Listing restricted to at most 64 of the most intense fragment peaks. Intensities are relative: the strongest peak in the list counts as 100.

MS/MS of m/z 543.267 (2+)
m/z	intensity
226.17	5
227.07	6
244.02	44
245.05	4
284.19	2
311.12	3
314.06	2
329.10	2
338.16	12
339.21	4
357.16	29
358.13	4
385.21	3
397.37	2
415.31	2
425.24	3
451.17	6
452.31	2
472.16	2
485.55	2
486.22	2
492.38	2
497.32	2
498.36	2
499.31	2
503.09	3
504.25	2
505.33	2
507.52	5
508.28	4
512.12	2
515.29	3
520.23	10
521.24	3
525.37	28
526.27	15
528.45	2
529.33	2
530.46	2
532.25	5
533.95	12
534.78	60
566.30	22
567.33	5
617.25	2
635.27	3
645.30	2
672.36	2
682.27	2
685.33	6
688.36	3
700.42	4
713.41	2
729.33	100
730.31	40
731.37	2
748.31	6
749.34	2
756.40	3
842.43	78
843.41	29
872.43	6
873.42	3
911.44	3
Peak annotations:
729.33: y5
842.43: y6
244.02: b2
730.31: y5+i
357.16: b3
843.41: y6+i
566.30: y4
338.16: y2
533.95: precursor-H2O^2
520.23: b4
748.31: b6
227.07: b2-NH3
451.17: y3
226.17: b2-H2O
567.33: y4+i
358.13: b3+i
521.24: b4+i
635.27: b5
911.44: b7
617.25: b5-H2O
329.10: a3
749.34: b6+i
452.31: y3+i
Call: DQIYDIYR (0.99)
Modified residues: none
Matched intensity: 67%
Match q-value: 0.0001
Organism: Chlamydomonas reinhardtii

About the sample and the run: Taxonomy: Chlamydomonas reinhardtii. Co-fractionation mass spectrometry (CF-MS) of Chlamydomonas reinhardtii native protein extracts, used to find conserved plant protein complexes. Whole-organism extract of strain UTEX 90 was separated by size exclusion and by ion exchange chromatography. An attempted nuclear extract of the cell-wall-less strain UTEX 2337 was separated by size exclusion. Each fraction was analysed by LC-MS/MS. Sample conditions: run type: fraction series; material: whole cells; fraction: 50. Digestion protease: trypsin. Ions fragmented via CID. MS2 resolution: low (0.5 m/z tolerance).